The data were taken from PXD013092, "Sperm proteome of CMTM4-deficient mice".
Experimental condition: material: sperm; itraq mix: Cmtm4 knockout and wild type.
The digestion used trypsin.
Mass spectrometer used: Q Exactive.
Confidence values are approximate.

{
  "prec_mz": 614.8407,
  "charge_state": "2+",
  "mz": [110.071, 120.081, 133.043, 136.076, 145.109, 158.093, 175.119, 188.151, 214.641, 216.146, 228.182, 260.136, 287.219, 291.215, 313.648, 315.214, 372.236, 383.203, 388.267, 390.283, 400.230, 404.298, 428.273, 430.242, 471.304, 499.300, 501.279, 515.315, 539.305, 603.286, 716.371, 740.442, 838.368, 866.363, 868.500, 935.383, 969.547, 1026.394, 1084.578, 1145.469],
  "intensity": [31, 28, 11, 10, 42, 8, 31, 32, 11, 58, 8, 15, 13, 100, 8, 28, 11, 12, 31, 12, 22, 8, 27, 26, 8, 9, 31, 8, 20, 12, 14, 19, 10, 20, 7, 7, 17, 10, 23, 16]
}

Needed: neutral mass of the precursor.
It is 1227.667 Da, since (m/z − 1.00728) × 2 gives that value.

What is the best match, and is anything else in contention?
1) [iTRAQ4plex]-DTQGGLIPAGR: 99%

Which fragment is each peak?
175.12 -> y1 | 400.23 -> y4 | 740.44 -> y8 | 868.50 -> y9 | 969.55 -> y10 | 260.14 -> b1 | 603.29 -> b5 | 716.37 -> b6 | 158.09 -> y1-NH3 | 383.20 -> y4-NH3 | 145.11 -> intact tag

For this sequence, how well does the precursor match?
Theoretical m/z = 614.8419, thus error = -2.0 ppm.

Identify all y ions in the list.
y1, y4, y8, y9 and y10.